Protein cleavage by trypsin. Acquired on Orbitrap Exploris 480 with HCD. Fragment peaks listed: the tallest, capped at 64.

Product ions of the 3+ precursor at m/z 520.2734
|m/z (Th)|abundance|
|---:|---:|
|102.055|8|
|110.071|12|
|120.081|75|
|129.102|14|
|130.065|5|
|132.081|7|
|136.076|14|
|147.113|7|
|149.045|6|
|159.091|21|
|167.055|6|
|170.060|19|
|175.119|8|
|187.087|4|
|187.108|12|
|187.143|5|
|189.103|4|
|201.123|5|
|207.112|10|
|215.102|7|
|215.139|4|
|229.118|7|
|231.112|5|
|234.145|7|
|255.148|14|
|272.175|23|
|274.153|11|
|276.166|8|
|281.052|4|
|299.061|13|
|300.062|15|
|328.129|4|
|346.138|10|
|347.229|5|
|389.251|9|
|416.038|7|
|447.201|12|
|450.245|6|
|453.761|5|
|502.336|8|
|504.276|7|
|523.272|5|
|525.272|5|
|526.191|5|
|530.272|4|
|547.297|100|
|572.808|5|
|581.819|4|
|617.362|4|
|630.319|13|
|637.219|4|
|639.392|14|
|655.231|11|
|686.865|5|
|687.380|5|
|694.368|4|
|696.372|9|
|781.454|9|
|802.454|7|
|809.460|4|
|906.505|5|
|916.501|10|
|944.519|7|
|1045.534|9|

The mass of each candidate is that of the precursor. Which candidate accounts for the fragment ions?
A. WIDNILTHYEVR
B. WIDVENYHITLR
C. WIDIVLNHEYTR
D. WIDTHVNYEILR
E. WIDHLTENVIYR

Answer: B, WIDVENYHITLR.

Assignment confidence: firm, 99%
Annotated peaks: 102.055 [Imm-E] | 110.071 [Imm-H] | 136.076 [Imm-Y] | 159.091 [Imm-W] | 175.119 [y1] | 272.175 [a2] | 389.251 [y3] | 450.245 [y7-NH3++] | 502.336 [y4] | 523.272 [y8++] | 572.808 [y9++] | 630.319 [y10++] | 639.392 [y5] | 686.865 [y11++] | 802.454 [y6] | 916.501 [y7] | 1045.534 [y8]
Likely also present: HADDSEPLSMLAFK (3+, m/z 520.92): 147.113 [y1] | 526.191 [b5] | 655.231 [b6] | 696.372 [y6] | 809.460 [y7] | 906.505 [y8]